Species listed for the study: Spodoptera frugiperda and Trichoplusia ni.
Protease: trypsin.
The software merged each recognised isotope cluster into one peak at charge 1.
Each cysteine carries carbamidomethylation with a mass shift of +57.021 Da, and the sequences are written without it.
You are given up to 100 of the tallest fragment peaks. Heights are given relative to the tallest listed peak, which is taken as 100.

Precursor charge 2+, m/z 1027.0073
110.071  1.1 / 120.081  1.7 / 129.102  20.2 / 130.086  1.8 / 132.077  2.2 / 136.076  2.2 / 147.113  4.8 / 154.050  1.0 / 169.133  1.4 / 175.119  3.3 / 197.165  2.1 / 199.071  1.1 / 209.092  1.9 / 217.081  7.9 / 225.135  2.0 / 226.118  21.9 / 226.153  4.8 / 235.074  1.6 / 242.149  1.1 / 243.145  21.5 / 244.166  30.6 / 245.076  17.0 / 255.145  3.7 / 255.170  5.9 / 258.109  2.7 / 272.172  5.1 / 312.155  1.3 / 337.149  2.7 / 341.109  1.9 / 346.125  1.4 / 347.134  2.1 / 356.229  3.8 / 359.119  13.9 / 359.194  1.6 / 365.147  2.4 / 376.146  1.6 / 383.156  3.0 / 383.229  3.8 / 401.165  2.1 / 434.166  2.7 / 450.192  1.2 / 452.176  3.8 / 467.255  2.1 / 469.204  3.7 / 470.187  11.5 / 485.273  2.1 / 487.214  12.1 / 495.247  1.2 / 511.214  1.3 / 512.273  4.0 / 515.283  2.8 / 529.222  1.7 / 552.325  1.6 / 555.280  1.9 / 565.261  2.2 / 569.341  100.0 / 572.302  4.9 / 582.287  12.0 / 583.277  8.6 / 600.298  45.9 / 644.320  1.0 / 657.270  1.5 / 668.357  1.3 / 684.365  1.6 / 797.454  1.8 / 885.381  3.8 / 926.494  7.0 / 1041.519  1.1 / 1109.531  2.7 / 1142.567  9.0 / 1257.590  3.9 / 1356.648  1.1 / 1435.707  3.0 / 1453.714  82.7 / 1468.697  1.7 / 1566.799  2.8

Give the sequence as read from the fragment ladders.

With a charge of 2+, the precursor at m/z 1027.0073 amounts to 2052.000 Da as a neutral molecule.

y ions, from the C-terminus, starting at water plus a proton (19.018):
y1 175.119: +156.101 = R
y2 272.172: +97.053 = P
y? 569.341: +297.169 = unidentified residues
y? 684.365: +115.024 = D
y? 797.454: +113.089 = L/I
y? 926.494: +129.040 = E
y? 1041.519: +115.025 = D
y? 1142.567: +101.048 = T
y? 1257.590: +115.023 = D
y? 1453.714: +196.124 = tentatively P + V, order unknown
y? 1566.799: +113.085 = L/I
Between the last y ion and the whole peptide (MH+): 486.21 = unidentified residues

b fragments, read from the N-terminus, starting with one proton (1.007):
b2 245.076: +244.069 = tentatively D + E, or M(+15.99) + P, order unknown
b3 359.119: +114.043 = N
b4 487.214: +128.095 = K
b5 600.298: +113.084 = L/I

The steps fix {244.069}NKL{196.124}DTDELD{297.169}PR, where a mass stands for residues that they leave open. Each L may be isoleucine.

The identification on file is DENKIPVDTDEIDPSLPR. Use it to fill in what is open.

- DE: calculated 244.070, observed 244.069
- PV: calculated 196.121, observed 196.124
- PSL: calculated 297.169, observed 297.169
Whole peptide: calculated 2052.001 Da, measured 2052.000.

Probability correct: 0.99
Peaks accounted for:
- 175.119: y(1)
- 272.172: y(2)
- 569.341: y(5)
- 684.365: y(6)
- 797.454: y(7)
- 926.494: y(8)
- 1041.519: y(9)
- 1142.567: y(10)
- 1257.590: y(11)
- 1453.714: y(13)
- 1566.799: y(14)
- 245.076: b(2)
- 359.119: b(3)
- 487.214: b(4)
- 600.298: b(5)
- 255.145: y(2)-NH3
- 1435.707: y(13)-H2O
- 341.109: b(3)-H2O
- 469.204: b(4)-H2O
- 470.187: b(4)-NH3
- 582.287: b(5)-H2O
- 583.277: b(5)-NH3
- 217.081: a(2)
- 572.302: a(5)
- 243.145: internal-NK
- 312.155: internal-PVD
- 346.125: internal-TDE
- 356.229: internal-NKI
- 485.273: internal-ENKI
- 657.270: internal-PVDTDE